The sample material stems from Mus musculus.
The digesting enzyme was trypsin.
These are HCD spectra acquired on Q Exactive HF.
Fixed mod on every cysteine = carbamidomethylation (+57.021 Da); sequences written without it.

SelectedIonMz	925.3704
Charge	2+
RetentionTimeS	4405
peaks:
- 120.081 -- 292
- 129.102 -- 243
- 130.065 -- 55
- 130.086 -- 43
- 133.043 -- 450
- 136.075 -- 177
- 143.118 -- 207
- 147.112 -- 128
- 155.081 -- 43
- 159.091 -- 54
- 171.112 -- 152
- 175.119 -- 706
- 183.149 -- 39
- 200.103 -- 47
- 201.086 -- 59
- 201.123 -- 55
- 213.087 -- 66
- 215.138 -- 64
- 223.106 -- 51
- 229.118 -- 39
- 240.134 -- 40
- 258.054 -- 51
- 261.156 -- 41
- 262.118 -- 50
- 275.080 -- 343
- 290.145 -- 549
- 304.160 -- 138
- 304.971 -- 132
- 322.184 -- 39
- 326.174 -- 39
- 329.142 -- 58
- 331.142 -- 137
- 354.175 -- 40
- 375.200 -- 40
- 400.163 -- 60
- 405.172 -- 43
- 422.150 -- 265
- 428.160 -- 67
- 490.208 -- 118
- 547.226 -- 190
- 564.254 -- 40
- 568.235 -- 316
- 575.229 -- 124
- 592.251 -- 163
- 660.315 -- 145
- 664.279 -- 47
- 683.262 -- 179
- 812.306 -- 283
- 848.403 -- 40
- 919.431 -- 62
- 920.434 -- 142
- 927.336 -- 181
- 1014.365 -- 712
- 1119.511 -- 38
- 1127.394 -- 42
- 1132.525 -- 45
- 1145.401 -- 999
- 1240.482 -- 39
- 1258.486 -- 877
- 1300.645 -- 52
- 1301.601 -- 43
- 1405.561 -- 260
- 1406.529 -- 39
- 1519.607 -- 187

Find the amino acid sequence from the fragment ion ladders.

The precursor at m/z 925.3704 with charge 2+ has a neutral mass of 1848.726 Da.

Start at 19.018 (water plus a proton) and follow the y series from the C-terminus:
y1 175.119: +156.101 = R
y2 290.145: +115.026 = D
y3 405.172: +115.027 = D
y4 568.235: +163.063 = Y
y5 683.262: +115.027 = D
y6 812.306: +129.044 = E
y7 927.336: +115.030 = D
y8 1014.365: +87.029 = S
y9 1145.401: +131.036 = M
y10 1258.486: +113.085 = L/I
y11 1405.561: +147.075 = F
y12 1519.607: +114.046 = N
The whole peptide (MH+) lies 330.13 above the last y ion, matching a gap, left open

The b-ion series, read from the N-terminus, with a start of 1.007 (one proton):
b2 171.112: +170.105 = a gap that fits A + V, or G + L/I (order open)
b3 331.142: +160.030 = C(+57.02)
b5 592.251: +261.109 = a gap that fits F + N (order open)

From these steps alone: {170.105}CNFLMSDEDYDDR. Leu and Ile weigh the same, so both are written L.

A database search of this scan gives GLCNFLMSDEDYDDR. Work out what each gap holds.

The gap of 170.105 is GL, calculated 170.106.
Peptide mass: 1848.729 Da (calculated).

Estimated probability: 99%
Peak assignments:
mz,ion
120.081,Imm-F
133.043,Imm-C(cam)
136.075,Imm-Y
143.118,a2+
171.112,b2+
175.119,y1+
262.118,int(NF)
275.080,int(CN)
290.145,y2+
331.142,b3+
375.200,int(NFL)
405.172,y3+
422.150,int(CNF)
428.160,b4-NH3+
568.235,y4+
575.229,b5-NH3+
592.251,b5+
683.262,y5+
812.306,y6+
927.336,y7+
1014.365,y8+
1127.394,y9-H2O+
1145.401,y9+
1240.482,y10-H2O+
1258.486,y10+
1405.561,y11+
1519.607,y12+